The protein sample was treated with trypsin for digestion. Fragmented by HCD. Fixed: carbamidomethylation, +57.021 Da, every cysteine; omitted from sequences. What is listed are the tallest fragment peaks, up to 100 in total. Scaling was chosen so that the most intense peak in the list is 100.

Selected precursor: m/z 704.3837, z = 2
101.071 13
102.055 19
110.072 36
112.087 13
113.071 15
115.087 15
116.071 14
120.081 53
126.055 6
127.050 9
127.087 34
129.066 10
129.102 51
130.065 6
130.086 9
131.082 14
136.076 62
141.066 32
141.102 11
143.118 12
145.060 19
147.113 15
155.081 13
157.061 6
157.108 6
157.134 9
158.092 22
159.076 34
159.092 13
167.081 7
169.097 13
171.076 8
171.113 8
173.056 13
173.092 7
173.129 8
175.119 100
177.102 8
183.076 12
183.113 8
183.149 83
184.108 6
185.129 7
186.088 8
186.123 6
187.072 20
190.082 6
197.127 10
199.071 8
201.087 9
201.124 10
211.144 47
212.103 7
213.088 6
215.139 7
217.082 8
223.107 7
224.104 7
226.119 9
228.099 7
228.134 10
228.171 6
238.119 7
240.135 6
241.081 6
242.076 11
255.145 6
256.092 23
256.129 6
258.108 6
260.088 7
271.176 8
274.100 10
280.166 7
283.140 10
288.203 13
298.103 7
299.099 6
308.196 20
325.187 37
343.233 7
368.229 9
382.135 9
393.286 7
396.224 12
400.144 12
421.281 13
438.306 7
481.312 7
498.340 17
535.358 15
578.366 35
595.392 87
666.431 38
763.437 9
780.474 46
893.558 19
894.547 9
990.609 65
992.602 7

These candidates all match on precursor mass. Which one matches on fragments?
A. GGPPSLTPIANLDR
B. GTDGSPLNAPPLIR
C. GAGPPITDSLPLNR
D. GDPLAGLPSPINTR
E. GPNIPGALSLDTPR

GTDGSPLNAPPLIR, choice B. Matched b and y ions stand at 2 for A, 10 for B, 4 for C, 2 for D and 2 for E.

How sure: secure, 99%
Ions assigned: {"Imm-R-17": 112.087, "a2": 131.082, "b2-18": 141.066, "y1-18": 157.108, "y1-17": 158.092, "b2": 159.076, "y1": 175.119, "internal-DGS-18": 242.076, "b3-18": 256.092, "internal-DGS": 260.088, "y2-17": 271.176, "b3": 274.100, "internal-NAP": 283.140, "y2": 288.203, "internal-PPL": 308.196, "internal-PLN": 325.187, "internal-PLNA": 396.224, "b5-18": 400.144, "internal-PPLI": 421.281, "y4-17": 481.312, "y4": 498.340, "y5-17": 578.366, "y5": 595.392, "y6": 666.431, "y7": 780.474, "y8": 893.558, "y9": 990.609}